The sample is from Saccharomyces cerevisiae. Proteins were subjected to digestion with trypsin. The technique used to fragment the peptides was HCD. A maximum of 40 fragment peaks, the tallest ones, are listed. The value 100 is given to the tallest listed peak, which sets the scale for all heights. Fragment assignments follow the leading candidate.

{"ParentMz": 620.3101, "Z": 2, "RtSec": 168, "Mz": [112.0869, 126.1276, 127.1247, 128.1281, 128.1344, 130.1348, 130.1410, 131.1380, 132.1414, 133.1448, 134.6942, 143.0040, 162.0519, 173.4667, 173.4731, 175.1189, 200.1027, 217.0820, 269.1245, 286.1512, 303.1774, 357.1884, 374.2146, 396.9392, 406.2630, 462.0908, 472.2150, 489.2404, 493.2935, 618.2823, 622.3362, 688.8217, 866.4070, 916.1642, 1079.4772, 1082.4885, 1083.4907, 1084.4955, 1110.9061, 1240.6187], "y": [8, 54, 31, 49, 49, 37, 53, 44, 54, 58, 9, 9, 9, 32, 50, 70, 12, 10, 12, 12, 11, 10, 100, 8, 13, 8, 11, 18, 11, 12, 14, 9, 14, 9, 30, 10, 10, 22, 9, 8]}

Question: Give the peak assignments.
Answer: {"y1": 175.1189, "y2": 303.1774, "y3": 374.2146, "y4": 489.2404, "y5": 618.2823, "b1": 406.2630, "b2": 493.2935, "b3": 622.3362, "b5": 866.4070, "y2-NH3": 286.1512, "y3-NH3": 357.1884, "y4-NH3": 472.2150, "imm. R-NH3": 112.0869}

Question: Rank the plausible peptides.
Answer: [+304.2054]-TSEEDAQR 0.99

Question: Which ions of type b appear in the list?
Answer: b1, b2, b3 and b5.

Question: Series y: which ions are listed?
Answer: y1, y2, y3, y4 and y5.

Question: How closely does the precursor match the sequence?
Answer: Expected m/z 620.3096; deviation +0.9 ppm.

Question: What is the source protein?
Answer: Transcription elongation factor SPT5 (SPT5, P27692), residues 240 to 247.